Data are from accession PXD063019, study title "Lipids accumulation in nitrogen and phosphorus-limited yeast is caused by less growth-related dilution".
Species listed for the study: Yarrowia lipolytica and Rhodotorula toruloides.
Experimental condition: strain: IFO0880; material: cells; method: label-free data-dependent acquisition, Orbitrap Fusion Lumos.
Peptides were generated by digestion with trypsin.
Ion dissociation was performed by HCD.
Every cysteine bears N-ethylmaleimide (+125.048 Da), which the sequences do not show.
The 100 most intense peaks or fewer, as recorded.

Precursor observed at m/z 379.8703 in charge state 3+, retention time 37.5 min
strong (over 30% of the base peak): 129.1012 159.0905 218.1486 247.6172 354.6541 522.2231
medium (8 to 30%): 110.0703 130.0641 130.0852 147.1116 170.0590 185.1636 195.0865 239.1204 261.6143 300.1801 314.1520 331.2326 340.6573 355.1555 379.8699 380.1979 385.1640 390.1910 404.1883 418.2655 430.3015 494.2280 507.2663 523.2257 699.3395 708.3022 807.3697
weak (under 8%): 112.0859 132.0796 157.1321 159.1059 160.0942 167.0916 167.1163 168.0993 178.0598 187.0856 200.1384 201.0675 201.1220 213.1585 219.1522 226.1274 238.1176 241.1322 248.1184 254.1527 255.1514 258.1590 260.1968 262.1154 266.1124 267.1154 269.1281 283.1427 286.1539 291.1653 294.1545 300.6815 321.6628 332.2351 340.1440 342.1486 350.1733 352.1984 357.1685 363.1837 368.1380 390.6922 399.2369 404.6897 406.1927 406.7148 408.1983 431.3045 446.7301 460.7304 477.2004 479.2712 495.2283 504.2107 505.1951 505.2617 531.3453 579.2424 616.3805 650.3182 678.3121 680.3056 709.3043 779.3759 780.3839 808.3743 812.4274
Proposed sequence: RCHWVIAK
Confidence in the match: almost certain
Modified residues: only the fixed ones; Chemical formula: C52H80N16O11S; Precursor neutral mass: 1136.589 Da; Order not shown by the fragments: R1-C2
Explained peaks:
m/z 110.0703: imm H
m/z 112.0859: imm R-NH3
m/z 129.1012: y1-H2O
m/z 130.0852: y1-NH3
m/z 147.1116: y1
m/z 159.0905: imm W
m/z 160.0942: imm W 13C
m/z 185.1636: internal-VI-CO
m/z 200.1384: y2-H2O
m/z 201.1220: y2-NH3
m/z 213.1585: internal-VI
m/z 218.1486: y2
m/z 219.1522: y2 13C
m/z 258.1590: internal-WV-CO
m/z 261.6143: b3²⁺
m/z 262.1154: b3²⁺ 13C
m/z 286.1539: internal-WV
m/z 300.1801: y5-NH3²⁺
m/z 300.6815: y5-NH3²⁺ 13C
m/z 331.2326: y3
m/z 332.2351: y3 13C
m/z 354.6541: b4²⁺
m/z 355.1555: b4²⁺ 13C
m/z 357.1685: a2
m/z 368.1380: b2-NH3
m/z 379.8699: prec³⁺
m/z 385.1640: b2
m/z 399.2369: internal-WVI
m/z 404.1883: b5²⁺
m/z 404.6897: b5²⁺ 13C
m/z 430.3015: y4
m/z 431.3045: y4 13C
m/z 460.7304: b6²⁺
m/z 494.2280: a3
m/z 495.2283: a3 13C
m/z 504.2107: b3-H2O
m/z 505.1951: b3-NH3
m/z 522.2231: b3
m/z 523.2257: b3 13C
m/z 616.3805: y5
m/z 680.3056: a4
m/z 708.3022: b4
m/z 709.3043: b4 13C
m/z 779.3759: a5
m/z 780.3839: a5 13C
m/z 807.3697: b5
m/z 808.3743: b5 13C
Likely co-fragmented peptide: GHVNVVVIGHVDSGK/4 at m/z 379.96, with b2 195.0865, y3 291.1653, b3 294.1545, y4 406.1927, b4 408.1983, y5 505.2617, b5 507.2663, y7 699.3395, y8 812.4274